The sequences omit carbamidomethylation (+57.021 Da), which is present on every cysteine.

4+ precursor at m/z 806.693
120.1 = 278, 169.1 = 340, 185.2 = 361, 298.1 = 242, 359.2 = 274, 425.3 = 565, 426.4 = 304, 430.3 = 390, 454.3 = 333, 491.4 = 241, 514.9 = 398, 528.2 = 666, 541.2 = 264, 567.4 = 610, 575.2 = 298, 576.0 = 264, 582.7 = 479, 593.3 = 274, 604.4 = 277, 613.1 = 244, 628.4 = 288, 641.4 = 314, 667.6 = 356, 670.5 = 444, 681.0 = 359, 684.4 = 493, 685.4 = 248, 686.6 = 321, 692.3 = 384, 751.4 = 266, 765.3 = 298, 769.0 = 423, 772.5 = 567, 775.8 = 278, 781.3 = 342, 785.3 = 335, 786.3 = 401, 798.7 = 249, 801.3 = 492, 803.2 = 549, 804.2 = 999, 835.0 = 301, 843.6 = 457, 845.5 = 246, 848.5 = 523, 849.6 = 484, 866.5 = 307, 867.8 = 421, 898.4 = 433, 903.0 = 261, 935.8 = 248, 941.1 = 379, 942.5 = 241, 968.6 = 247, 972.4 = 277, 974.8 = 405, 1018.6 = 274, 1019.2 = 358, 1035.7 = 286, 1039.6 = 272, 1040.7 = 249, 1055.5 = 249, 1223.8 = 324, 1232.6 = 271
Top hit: LRDGAALLALSAEAGFSQATLQPVAAVLGQER (0.60)
Neutral mass: 3222.743 Da
What each peak is:
120.1 = 278 Imm-F, 169.1 = 340 unassigned, 185.2 = 361 unassigned, 298.1 = 242 unassigned, 359.2 = 274 unassigned, 425.3 = 565 unassigned, 426.4 = 304 unassigned, 430.3 = 390 unassigned, 454.3 = 333 unassigned, 491.4 = 241 unassigned, 514.9 = 398 unassigned, 528.2 = 666 unassigned, 541.2 = 264 b11^2+, 567.4 = 610 unassigned, 575.2 = 298 unassigned, 576.0 = 264 unassigned, 582.7 = 479 unassigned, 593.3 = 274 unassigned, 604.4 = 277 unassigned, 613.1 = 244 unassigned, 628.4 = 288 unassigned, 641.4 = 314 unassigned, 667.6 = 356 unassigned, 670.5 = 444 unassigned, 681.0 = 359 unassigned, 684.4 = 493 unassigned, 685.4 = 248 unassigned, 686.6 = 321 unassigned, 692.3 = 384 unassigned, 751.4 = 266 unassigned, 765.3 = 298 unassigned, 769.0 = 423 unassigned, 772.5 = 567 y7, 775.8 = 278 unassigned, 781.3 = 342 unassigned, 785.3 = 335 unassigned, 786.3 = 401 unassigned, 798.7 = 249 unassigned, 801.3 = 492 unassigned, 803.2 = 549 unassigned, 804.2 = 999 unassigned, 835.0 = 301 unassigned, 843.6 = 457 y8, 845.5 = 246 unassigned, 848.5 = 523 unassigned, 849.6 = 484 unassigned, 866.5 = 307 unassigned, 867.8 = 421 unassigned, 898.4 = 433 unassigned, 903.0 = 261 unassigned, 935.8 = 248 unassigned, 941.1 = 379 unassigned, 942.5 = 241 y9, 968.6 = 247 unassigned, 972.4 = 277 y19^2+ or b20^2+, 974.8 = 405 unassigned, 1018.6 = 274 unassigned, 1019.2 = 358 unassigned, 1035.7 = 286 unassigned, 1039.6 = 272 y10, 1040.7 = 249 unassigned, 1055.5 = 249 unassigned, 1223.8 = 324 unassigned, 1232.6 = 271 unassigned

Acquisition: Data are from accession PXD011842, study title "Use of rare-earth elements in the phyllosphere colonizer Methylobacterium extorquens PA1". Organism(s): Methylorubrum extorquens PA1. Sample details: strain: PA1; material: bacterial cells; setting: in planta (Arabidopsis thaliana phyllosphere). Proteolysis: trypsin. Acquisition: HCD on Orbitrap Fusion. Fragment tolerance: 0.5 m/z.